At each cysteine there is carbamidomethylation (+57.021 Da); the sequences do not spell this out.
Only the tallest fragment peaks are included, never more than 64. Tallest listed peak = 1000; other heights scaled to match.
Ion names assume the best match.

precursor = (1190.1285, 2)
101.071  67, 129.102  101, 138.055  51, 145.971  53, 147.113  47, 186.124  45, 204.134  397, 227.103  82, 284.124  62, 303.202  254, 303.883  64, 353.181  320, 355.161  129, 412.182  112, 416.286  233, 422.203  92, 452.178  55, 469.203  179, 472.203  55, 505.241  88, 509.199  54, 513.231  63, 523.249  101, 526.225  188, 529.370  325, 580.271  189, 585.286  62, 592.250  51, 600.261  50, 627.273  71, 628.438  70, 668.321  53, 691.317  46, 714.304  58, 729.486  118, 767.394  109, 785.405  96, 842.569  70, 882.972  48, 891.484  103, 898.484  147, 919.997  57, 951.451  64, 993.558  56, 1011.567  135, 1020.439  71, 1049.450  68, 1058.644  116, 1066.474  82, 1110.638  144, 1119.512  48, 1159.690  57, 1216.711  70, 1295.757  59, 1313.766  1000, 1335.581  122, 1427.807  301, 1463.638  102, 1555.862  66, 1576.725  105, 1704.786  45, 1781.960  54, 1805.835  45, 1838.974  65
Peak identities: y1 (147.113), y2 (204.134), y3 (303.202), y4 (416.286), y5 (529.370), y6 (628.438), y7 (729.486), y8 (842.569), y10 (1058.644), y11 (1159.690), y12 (1216.711), y13 (1313.766), y14 (1427.807), y15 (1555.862), y17 (1781.960), y17++ (891.484), y18 (1838.974), y18++ (919.997), b3 (353.181), b10 (1066.474), y1-H2O (129.102), y2-H2O (186.124), y13-H2O (1295.757), y17-NH3++ (882.972), b4-H2O (422.203), b5-H2O (523.249), b6-H2O (580.271), b10-NH3 (1049.450), int. PE (227.103), int. GPE (284.124), int. PEQ (355.161), int. GPEQ (412.182), int. PEQN (469.203), int. PGTSE (472.203), int. PGTSEL (585.286), immonium Q (101.071)
Likeliest peptide: (-17.03)-QLQSTGPEQNPGTSELTVLLVGK
Estimated probability: 99%
Modifications: cyclisation to pyroglutamate on the N-terminus; Molecular formula: C103H171N27O37; Precursor mass error: +4.0 ppm; Intensity explained: 70%; From protein: GTPase IMAP family member 8 (GIMAP8, Q8ND71); Organism: Homo sapiens; Order not fixed by the main ion series: Q1-Q3, S4-T5, P7-E8, S14-E15

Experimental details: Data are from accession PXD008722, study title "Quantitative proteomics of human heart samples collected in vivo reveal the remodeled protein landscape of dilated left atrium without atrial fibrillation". The sample was sourced from Homo sapiens. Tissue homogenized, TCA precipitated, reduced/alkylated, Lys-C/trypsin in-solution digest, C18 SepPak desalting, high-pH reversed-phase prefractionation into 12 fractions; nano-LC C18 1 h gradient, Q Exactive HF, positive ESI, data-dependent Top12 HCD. Sample conditions: material: right atrium biopsy; clinical group: mitral valve regurgitation; fraction: 10. The protease here was trypsin. For these spectra the fragmentation method was HCD.